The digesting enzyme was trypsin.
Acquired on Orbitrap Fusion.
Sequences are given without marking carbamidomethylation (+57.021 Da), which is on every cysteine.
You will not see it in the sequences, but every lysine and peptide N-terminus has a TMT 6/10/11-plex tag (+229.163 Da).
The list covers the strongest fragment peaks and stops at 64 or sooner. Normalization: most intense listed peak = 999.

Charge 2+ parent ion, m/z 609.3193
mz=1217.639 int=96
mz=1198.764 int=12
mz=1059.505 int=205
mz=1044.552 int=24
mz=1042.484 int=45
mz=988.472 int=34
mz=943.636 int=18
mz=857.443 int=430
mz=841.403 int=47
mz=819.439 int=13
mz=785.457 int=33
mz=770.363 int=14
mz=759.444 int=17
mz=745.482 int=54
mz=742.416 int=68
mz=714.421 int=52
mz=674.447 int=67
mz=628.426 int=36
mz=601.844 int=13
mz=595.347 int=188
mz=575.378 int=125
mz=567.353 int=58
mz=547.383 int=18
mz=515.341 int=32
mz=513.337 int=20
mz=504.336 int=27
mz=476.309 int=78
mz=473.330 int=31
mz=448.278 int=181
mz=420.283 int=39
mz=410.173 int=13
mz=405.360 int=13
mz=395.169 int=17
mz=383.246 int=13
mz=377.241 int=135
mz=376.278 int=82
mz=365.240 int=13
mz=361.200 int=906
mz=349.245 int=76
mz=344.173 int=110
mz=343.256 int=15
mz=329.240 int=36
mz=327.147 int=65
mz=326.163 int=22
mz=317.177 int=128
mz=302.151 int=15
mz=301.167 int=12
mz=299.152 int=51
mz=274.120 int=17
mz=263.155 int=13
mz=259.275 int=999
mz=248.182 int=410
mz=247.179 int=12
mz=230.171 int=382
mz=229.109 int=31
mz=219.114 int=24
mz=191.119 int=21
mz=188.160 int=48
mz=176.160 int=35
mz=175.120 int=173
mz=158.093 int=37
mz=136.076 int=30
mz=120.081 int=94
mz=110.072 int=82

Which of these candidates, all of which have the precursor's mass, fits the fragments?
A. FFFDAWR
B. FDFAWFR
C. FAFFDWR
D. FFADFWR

Candidate C. Count of matched b and y ions: 5 for A, 3 for B, 9 for C and 6 for D.

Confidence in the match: 99%
Assignments:
120.08	Imm-F
158.09	y(1)-NH3
175.12	y(1)
191.12	int. AF-CO
219.11	int. AF
230.17	intact tag
344.17	y(2)-NH3
349.25	a(1)
361.20	y(2)
377.24	b(1)
410.17	int. FFD
420.28	a(2)
448.28	b(2)
567.35	a(3)
595.35	b(3)
714.42	a(4)
742.42	b(4)
770.36	y(5)
841.40	y(6)
857.44	b(5)
1217.64	precursor